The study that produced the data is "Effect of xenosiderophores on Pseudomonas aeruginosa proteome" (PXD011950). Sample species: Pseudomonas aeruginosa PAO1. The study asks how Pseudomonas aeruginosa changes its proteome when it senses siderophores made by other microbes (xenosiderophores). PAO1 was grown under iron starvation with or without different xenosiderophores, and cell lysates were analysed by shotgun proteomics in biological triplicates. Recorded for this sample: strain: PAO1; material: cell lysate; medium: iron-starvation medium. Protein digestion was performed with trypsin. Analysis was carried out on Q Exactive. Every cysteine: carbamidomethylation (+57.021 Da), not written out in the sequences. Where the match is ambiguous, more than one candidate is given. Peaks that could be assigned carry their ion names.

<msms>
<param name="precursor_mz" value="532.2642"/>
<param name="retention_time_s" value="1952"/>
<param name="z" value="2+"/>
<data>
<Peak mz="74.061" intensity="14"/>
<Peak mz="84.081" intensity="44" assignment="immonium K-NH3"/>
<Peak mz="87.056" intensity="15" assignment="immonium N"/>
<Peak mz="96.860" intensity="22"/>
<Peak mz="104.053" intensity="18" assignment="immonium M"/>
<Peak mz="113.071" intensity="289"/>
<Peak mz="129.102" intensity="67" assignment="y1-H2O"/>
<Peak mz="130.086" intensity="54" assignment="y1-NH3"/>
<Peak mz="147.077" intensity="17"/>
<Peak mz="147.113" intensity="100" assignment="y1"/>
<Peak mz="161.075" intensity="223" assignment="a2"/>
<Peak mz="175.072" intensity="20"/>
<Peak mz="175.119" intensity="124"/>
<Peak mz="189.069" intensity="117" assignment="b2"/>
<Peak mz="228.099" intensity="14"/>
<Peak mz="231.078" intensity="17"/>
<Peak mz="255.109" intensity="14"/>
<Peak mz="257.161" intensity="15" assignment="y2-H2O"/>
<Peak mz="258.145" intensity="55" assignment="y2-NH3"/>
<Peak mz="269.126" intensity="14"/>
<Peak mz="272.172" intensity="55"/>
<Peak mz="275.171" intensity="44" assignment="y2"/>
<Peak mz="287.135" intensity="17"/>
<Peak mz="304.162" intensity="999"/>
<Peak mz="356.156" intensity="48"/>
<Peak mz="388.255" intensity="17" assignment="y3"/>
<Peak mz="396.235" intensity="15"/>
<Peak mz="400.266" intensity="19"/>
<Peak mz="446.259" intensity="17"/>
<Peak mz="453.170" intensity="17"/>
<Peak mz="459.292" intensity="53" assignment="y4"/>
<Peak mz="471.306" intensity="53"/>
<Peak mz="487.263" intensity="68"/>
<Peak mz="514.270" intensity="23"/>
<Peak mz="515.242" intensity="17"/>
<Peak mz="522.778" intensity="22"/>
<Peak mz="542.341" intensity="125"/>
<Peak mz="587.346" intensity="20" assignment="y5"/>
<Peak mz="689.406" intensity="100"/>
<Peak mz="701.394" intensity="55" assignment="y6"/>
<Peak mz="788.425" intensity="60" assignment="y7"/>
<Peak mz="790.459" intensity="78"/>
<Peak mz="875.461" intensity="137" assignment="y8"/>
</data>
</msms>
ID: GMSSNQALQK
Assignment confidence: 0.99
Observed mass: 1062.514 Da; Order taken from the database: G1-M2
Probable co-eluting peptide: GGGTTFAAKPR [z=2] - y1 175.12, y2 272.17, y3 400.27, y4 471.31, y5 542.34, y6 689.41, y7 790.46